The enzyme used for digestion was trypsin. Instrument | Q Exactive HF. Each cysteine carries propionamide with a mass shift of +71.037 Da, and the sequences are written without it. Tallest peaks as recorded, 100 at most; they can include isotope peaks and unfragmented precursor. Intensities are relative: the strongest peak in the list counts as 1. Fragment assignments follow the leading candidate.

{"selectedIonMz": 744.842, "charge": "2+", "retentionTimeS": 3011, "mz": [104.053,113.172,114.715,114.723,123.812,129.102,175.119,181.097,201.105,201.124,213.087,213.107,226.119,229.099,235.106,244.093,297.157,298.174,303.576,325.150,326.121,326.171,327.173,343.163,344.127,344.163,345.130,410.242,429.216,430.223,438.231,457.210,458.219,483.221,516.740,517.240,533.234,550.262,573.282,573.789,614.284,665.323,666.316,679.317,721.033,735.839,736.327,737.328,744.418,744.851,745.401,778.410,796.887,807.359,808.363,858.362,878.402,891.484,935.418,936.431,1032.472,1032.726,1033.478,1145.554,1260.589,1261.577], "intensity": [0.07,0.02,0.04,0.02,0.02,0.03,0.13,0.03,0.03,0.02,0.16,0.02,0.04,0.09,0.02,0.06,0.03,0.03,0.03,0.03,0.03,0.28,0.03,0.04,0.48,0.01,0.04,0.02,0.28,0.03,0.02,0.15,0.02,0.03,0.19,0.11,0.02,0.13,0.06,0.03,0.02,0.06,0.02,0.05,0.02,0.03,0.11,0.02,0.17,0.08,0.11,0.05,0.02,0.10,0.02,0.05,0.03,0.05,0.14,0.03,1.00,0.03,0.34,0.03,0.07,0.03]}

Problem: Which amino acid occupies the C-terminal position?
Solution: Arginine, R.

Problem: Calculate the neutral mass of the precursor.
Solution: Neutral mass = 2 × (m/z − 1.00728) = 1487.669 Da.

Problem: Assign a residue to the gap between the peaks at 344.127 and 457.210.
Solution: That is a gap of 113.083, so it matches leucine or isoleucine (L/I) (residue mass 113.084).

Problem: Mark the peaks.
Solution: 175.119: y1 +R, 550.262: y4 +PYD, 679.317: y5 +E, 736.327: y6 +G, 807.359: y7 +A, 878.402: y8 +A, 935.418: y9 +G, 1032.472: y10 +P, 516.740: y10²⁺, 1145.554: y11 +L, 573.282: y11²⁺, 1260.589: y12 +D, 229.099: b2 +MP, 344.127: b3 +D, 457.210: b4 +L, 533.234: y4-NH3, 326.121: b3-H2O, 201.105: a2, 429.216: a4, 735.839: precursor-H2O²⁺, 213.087: int(PD), 226.119: int(PGA), 297.157: int(PGAA), 326.171: int(PDL), 483.221: int(PGAAGE), 104.053: imm M, 327.173: int(PDL) iso1, 345.130: b3 iso1, 430.223: a4 iso1, 517.240: y10²⁺ iso1, 573.789: y11²⁺ iso1, 737.328: y6 iso1, 808.363: y7 iso1, 1033.478: y10 iso1

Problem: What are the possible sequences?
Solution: {"MPDLPGAAGEPYDR": "99%"}

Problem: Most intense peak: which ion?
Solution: m/z 1032.472 is assigned as y10, that is, the last 10 residues (PGAAGEPYDR), charge 1+.

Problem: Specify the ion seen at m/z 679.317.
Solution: The annotation at m/z 679.317 is y5, which stands for the last 5 residues (EPYDR), charge 1+.